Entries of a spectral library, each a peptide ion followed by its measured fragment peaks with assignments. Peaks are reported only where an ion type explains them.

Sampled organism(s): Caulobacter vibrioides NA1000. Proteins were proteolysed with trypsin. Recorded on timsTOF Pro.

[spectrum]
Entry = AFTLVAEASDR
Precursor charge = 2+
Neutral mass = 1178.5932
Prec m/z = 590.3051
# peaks
215.137  2 internal TL
219.113  3 b2
231.114  1 internal FT-H2O
249.121  3 internal FT
302.149  13 b3-H2O
314.208  3 internal TLV
320.160  23 b3
360.155  2 y3-NH3
377.179  5 y3
385.243  2 internal TLVA
415.234  14 b4-H2O
433.246  7 b4
448.214  19 y4
472.249  3 y9-H2O²⁺
504.317  1 a5
514.302  5 b5-H2O
532.313  1 b5
560.237  2 y5-NH3
577.257  29 y5
581.300  2 precursor-H2O²⁺
581.795  3 precursor-NH3²⁺
585.345  2 b6-H2O
630.290  3 y6-H2O
631.265  3 y6-NH3
648.294  100 y6
747.364  54 y7
860.448  26 y8
943.489  5 y9-H2O
961.494  20 y9
1090.550  2 y10-H2O
Probability correct: 99%